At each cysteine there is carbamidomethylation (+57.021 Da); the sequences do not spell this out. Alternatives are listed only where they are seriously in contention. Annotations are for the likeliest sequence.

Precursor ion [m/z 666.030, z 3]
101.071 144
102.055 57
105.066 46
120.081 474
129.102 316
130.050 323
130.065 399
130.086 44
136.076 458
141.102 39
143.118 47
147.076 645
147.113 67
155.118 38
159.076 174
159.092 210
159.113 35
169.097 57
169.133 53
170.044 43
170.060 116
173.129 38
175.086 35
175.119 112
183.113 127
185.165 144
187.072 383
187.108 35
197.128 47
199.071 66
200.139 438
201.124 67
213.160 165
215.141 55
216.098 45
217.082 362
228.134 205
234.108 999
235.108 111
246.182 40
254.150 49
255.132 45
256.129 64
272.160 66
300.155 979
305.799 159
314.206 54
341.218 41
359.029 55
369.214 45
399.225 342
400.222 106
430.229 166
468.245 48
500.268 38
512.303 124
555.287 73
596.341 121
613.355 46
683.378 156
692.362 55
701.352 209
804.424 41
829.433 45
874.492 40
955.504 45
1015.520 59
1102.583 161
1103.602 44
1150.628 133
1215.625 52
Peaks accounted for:
101.071: imm Q
130.050: y(1)-NH3
141.102: int(PA-CO)
147.076: y(1)
159.076: a(2)
159.092: imm W
159.113: int(VS-CO)
169.097: int(PA)
169.133: int(PV-CO)
173.129: int(SL-CO)
183.113: int(SL-H2O)
185.165: int(LV-CO)
187.072: b(2)
187.108: int(VS)
197.128: int(PV)
201.124: int(SL)
213.160: int(LV)
215.141: int(LT)
216.098: y(2)-H2O
217.082: y(2)-NH3
234.108: y(2)
256.129: int(PAS)
272.160: a(3)
300.155: b(3)
314.206: int(VLT)
369.214: int(PASL)
399.225: b(4)
430.229: y(4)
468.245: int(PSSPV)
512.303: b(5)
613.355: b(6)
692.362: y(13) 2+
701.352: y(7)
829.433: y(8)
1015.520: y(9)
1215.625: y(11)
Plausible peptides:
#1 DALVLTPASLWKPSSPVSQ 0.99
Modifications: none | Molecular formula: C91H146N22O28 | Share of listed intensity explained: 60% | Bonds covered: 12 of 18 | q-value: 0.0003 | Source protein: BPI fold-containing family B member 1 (BPIFB1, Q8TDL5) | Residues: 466-484 | Protein's organism: Homo sapiens | Measured neutral mass: 1995.068 Da

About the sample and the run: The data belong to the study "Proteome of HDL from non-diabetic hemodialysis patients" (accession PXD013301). Derived from Homo sapiens. Experimental condition: material: HDL from plasma; clinical group: hemodialysis, non-diabetic. The enzyme used for digestion was trypsin. The instrument in this experiment was Q Exactive.